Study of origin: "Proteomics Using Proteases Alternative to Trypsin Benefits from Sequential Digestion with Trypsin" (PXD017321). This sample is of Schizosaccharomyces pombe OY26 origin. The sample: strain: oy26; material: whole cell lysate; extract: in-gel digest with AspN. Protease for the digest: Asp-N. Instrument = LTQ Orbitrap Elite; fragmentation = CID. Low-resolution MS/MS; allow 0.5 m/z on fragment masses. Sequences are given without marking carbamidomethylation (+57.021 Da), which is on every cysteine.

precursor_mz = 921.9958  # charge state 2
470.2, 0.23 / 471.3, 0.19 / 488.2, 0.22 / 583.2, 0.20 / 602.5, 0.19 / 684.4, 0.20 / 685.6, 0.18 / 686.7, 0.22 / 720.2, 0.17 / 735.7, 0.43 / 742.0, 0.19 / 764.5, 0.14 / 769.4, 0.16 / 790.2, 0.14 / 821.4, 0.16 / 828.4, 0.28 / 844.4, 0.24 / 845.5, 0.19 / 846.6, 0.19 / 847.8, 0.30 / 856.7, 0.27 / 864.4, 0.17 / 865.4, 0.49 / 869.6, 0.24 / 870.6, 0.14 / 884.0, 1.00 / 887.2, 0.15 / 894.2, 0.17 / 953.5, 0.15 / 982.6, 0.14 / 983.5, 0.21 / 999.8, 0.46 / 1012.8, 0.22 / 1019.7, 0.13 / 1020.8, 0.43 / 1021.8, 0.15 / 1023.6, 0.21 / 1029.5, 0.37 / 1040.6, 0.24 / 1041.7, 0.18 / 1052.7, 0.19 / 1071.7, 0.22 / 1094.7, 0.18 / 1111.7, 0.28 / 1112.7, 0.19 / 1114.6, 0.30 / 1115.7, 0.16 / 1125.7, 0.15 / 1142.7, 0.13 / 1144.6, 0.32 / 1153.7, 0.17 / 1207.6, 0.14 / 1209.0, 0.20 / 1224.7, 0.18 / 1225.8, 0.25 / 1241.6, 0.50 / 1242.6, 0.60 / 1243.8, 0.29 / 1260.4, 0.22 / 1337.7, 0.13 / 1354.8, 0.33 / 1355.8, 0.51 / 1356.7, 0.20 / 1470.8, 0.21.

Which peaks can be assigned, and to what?
1114.6 [y11], 1242.6 [y12], 1355.8 [y13], 864.4 [y17++], 488.2 [b5], 844.4 [b8], 1029.5 [b10], 1142.7 [b11], 1241.6 [b12], 1354.8 [b13], 735.7 [b14++], 470.2 [b5-H2O], 583.2 [b6-H2O], 1224.7 [y12-H2O or b12-NH3], 1337.7 [b13-NH3 or y13-H2O], 1115.7 [y11 M+1], 1243.8 [y12 M+1], 1356.7 [y13 M+1]

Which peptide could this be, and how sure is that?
{"DGSVEIKDGKLVIDGNAI": 0.99}